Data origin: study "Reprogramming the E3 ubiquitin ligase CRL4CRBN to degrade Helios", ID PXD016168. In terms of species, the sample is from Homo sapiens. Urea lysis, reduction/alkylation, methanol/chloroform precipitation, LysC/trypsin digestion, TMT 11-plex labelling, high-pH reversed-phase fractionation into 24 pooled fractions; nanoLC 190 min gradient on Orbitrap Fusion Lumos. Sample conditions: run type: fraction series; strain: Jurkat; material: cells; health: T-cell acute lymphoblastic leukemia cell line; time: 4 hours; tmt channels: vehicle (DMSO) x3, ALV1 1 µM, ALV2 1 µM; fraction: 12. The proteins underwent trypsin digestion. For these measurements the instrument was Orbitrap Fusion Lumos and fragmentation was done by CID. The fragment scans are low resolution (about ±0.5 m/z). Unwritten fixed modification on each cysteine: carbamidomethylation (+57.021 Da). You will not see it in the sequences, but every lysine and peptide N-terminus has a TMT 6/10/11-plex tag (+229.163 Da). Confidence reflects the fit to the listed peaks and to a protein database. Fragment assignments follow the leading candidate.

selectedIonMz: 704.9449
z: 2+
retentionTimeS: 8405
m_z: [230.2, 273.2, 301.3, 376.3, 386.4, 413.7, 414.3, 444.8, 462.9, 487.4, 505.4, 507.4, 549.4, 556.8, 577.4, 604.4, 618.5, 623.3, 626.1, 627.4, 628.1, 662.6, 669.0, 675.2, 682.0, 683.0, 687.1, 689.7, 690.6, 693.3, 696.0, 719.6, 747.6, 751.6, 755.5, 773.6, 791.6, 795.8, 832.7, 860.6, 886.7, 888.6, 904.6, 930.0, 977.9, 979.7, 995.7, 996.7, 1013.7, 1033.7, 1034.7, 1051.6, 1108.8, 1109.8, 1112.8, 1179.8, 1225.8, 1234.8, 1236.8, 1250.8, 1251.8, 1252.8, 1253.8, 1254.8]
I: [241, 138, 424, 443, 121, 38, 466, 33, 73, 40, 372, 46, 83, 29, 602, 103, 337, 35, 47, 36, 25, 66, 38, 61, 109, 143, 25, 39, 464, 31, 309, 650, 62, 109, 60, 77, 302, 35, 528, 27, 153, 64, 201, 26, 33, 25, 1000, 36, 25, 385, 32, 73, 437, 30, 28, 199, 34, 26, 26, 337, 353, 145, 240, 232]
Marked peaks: y(6) (995.7), y(4) (719.6), b(3) (577.4), y(5) (832.7), b(2) (414.3), b(4) (690.6), y(1) (376.3), y(7) (1108.8), b(1) (301.3), b(7) (1033.7), y(2) (505.4), y(3) (618.5), prec-18^2 (696.0), b(5) (791.6), b(6) (904.6), b(6)-18 (886.7), a(1) (273.2), a(2) (386.4), a(3) (549.4), b(5)-18 (773.6), a(4) (662.6), y(2)-18 (487.4), y(6) M+1 (996.7), b(7) M+1 (1034.7), y(7) M+1 (1109.8)
Interpretation: AIYLTLEK
Certainty: 0.99
Calculated monoisotopic mass: 1407.8743 Da | Explained intensity: 70% | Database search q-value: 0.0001 | Residues whose order the peaks leave open: none